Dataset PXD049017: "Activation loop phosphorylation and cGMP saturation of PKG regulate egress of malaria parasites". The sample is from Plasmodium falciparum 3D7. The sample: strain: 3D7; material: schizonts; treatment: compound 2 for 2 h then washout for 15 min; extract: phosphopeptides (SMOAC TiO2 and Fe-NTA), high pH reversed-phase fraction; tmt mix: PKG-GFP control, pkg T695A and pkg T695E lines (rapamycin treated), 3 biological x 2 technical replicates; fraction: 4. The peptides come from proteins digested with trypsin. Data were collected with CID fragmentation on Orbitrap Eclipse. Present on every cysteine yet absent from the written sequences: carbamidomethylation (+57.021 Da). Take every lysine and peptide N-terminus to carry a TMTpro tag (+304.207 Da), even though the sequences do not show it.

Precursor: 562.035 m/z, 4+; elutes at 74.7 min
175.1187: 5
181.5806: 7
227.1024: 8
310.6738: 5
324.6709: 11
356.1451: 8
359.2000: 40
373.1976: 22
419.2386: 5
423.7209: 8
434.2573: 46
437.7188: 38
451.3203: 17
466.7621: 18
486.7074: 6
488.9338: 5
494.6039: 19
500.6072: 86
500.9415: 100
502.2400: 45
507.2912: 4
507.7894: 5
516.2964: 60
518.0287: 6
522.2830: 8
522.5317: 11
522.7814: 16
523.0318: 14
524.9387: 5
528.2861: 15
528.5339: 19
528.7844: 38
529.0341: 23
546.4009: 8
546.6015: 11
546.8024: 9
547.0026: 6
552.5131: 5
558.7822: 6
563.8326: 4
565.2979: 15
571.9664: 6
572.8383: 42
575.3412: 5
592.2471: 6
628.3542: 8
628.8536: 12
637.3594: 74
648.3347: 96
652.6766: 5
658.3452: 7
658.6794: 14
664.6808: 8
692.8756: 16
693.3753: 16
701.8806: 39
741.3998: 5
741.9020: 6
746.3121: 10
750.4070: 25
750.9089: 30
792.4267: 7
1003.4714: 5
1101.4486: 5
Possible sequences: {"EMT[Phospho]PEEIVNSRPFRR": "99%"}
Elemental formula: C87[13C]7H155N26[15N]2O31PS
Monoisotopic mass: 2244.1047 Da
Intensity explained: 61%
Bond coverage: 10 of 14
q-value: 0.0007
Protein match: DNA/RNA-binding protein ALBA1 (ALBA1, Q8IAX8)
Order not shown by the fragments: N9-R11, P12-R14
Peak labels: 500.9415 -> y(12)^3 13C; 648.3347 -> b(3)-H3PO4; 500.6072 -> y(12)^3; 637.3594 -> y(10)^2; 516.2964 -> y(8)^2; 434.2573 -> b(1); 572.8383 -> y(9)^2; 701.8806 -> y(11)^2; 750.9089 -> y(12)^2 13C; 750.4070 -> y(12)^2; 466.7621 -> y(7)^2; 692.8756 -> y(11)-H2O^2; 693.3753 -> y(11)-H2O^2 13C; 565.2979 -> b(2); 628.8536 -> y(10)-H2O^2 13C; 746.3121 -> b(3); 628.3542 -> y(10)-H2O^2; 356.1451 -> internal PEE; 227.1024 -> internal PE; 741.9020 -> y(12)-H2O^2 13C; 507.7894 -> y(8)-H2O^2 13C; 575.3412 -> y(4); 1003.4714 -> b(6)-H3PO4; 741.3998 -> y(12)-H2O^2; 175.1187 -> y(1); 1101.4486 -> b(6); 563.8326 -> y(9)-H2O^2; 507.2912 -> y(8)-H2O^2